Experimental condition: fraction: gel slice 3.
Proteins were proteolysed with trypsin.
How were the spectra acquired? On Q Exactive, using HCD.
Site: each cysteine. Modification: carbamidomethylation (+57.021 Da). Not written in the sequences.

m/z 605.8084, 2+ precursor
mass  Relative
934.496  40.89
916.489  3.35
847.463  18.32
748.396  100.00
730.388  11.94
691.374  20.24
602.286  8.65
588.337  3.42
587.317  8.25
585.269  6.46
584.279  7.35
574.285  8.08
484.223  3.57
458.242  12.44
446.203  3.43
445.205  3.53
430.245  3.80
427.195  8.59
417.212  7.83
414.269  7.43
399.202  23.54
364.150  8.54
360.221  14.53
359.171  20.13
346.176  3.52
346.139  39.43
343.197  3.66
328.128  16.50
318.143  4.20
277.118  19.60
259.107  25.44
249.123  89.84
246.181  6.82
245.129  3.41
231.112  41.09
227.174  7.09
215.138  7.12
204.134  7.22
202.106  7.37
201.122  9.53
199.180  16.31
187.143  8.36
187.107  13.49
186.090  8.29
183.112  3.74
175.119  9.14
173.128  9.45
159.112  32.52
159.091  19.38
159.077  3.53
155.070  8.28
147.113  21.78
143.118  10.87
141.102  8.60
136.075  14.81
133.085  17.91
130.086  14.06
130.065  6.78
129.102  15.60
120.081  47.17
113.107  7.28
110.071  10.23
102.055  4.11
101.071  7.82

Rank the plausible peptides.
EFSVGSPFNVK - 99%

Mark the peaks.
ion	m/z
y1	147.113
y2	246.181
y3	360.221
y6	691.374
y7	748.396
y8	847.463
y9	934.496
b2	277.118
b3	364.150
y1-H2O	129.102
y1-NH3	130.086
y3-NH3	343.197
y5-NH3	587.317
y7-H2O	730.388
y9-H2O	916.489
b2-H2O	259.107
b3-H2O	346.139
b4-H2O	445.205
a1	102.055
a2	249.123
SV-CO internal	159.112
SV internal	187.107
PF internal	245.129
PFN internal	359.171
SPFN internal	446.203
PFNV internal	458.242
immonium F	120.081

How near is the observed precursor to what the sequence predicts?
Using the theoretical m/z of 605.8088, one obtains an error of -0.6 ppm.